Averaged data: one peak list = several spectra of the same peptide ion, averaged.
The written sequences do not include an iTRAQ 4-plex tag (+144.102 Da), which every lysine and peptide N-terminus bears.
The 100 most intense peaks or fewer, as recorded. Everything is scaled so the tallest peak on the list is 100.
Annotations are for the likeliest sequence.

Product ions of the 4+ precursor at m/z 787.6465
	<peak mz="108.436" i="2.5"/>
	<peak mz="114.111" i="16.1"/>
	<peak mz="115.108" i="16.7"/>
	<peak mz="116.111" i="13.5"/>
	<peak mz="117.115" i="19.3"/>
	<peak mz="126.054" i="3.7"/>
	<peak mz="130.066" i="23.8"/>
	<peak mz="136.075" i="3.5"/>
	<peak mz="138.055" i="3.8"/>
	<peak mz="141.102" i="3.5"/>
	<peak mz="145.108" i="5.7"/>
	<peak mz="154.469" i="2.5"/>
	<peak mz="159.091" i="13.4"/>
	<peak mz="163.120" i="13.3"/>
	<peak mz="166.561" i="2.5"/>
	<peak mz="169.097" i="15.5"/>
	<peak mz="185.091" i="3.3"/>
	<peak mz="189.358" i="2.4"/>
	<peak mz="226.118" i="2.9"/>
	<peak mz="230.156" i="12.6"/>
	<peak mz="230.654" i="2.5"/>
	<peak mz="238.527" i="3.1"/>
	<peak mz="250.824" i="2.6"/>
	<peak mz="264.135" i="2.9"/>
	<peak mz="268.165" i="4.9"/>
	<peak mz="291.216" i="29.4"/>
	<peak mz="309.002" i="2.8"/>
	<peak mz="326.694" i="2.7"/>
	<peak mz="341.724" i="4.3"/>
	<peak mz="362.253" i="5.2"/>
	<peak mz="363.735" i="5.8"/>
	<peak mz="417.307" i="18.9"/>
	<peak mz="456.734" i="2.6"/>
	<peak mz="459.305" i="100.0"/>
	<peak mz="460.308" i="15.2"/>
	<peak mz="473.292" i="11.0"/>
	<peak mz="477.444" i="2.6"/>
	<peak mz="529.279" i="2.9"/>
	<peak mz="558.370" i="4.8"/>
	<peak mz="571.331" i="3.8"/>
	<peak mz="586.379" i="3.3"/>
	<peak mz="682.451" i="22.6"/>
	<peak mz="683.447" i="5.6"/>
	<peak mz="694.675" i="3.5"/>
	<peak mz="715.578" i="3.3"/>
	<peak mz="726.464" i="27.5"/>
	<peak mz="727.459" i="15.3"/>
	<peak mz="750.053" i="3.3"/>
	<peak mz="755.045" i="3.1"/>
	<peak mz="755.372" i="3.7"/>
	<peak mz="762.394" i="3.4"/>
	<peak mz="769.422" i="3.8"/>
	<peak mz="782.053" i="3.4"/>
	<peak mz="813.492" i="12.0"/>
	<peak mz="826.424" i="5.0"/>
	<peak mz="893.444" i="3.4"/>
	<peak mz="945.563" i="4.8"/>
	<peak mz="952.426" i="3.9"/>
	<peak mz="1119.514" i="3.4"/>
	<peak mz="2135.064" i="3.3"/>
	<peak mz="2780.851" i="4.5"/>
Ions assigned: {"291.216": "y1+", "362.253": "y2+", "459.305": "y3+", "230.156": "y3++", "558.370": "y4+", "726.464": "y6+", "363.735": "y6++", "813.492": "y7+", "417.307": "b1+", "682.451": "b4+", "341.724": "b4++", "945.563": "b7-H3PO4+", "473.292": "b7-H3PO4++", "826.424": "b13-H3PO4++", "141.102": "internal PA-CO", "169.097": "internal PA", "185.091": "internal PS", "268.165": "internal PAV", "159.091": "imm(W)", "145.108": "tag ion", "114.111": "reporter", "115.108": "reporter", "116.111": "reporter", "117.115": "reporter", "230.654": "y3++ isotope", "460.308": "y3+ isotope", "683.447": "b4+ isotope", "727.459": "y6+ isotope"}
Top candidate: KPPAPPS(+79.97)PVQSQS(+79.97)PSTNWSPAVPAK
Reliability: 70%
Also possible: KPPAPPS(+79.97)PVQS(+79.97)QSPSTNWSPAVPAK - 15%; another sequence or form - 15%

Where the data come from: This sample is of Mus musculus origin. Fragmentation method: HCD.